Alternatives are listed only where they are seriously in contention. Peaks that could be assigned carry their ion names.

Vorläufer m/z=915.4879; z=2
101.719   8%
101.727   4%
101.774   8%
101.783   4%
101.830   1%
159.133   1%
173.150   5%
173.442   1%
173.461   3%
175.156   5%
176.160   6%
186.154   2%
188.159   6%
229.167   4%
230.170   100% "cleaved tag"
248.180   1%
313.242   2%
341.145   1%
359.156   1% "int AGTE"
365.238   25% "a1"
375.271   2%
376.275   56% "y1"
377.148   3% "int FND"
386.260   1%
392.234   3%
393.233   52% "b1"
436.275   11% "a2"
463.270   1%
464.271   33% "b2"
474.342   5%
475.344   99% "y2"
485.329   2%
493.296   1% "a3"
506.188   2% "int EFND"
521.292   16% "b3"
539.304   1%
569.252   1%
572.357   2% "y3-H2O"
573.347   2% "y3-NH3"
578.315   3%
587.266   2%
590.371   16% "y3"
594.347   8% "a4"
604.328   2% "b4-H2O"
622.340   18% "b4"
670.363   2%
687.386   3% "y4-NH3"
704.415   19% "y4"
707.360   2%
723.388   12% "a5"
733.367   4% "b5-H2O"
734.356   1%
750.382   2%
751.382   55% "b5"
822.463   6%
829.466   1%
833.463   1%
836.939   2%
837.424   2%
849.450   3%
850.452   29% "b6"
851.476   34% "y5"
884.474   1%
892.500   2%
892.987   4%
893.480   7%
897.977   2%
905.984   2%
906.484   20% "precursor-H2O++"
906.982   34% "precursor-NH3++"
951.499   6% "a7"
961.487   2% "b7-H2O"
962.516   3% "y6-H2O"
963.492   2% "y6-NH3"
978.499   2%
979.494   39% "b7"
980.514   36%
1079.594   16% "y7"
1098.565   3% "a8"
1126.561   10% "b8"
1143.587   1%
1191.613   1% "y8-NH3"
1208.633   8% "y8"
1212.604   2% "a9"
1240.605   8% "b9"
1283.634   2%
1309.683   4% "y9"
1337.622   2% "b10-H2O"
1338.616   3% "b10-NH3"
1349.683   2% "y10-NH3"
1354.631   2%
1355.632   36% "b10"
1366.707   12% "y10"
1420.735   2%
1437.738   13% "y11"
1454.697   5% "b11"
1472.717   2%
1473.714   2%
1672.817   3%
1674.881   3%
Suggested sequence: [TMT6plex]-YAGTEVEFNDVK[TMT6plex] (99%)
Modified residues: a TMT 6/10/11-plex tag on the N-terminus and a TMT 6/10/11-plex tag on K12 | Bond coverage: 11 of 11 | Source protein: 20 kDa chaperonin, chloroplastic (CPN20, O65282) | Taxon: Arabidopsis thaliana | Precursor neutral mass: 1828.961 Da

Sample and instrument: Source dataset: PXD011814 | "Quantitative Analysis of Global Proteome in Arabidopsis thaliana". The sample material stems from Arabidopsis thaliana. Quantitative proteomics of Arabidopsis thaliana seedlings comparing the gr1 mutant with wild type. Samples were TMT 6-plex labelled, pooled and fractionated by high pH reverse-phase HPLC, so each run is one fraction of the mixed sample. Conditions of this sample: material: seedling. The protein sample was treated with trypsin for digestion. The fragmentation method was HCD, and the measurements were made on Q Exactive.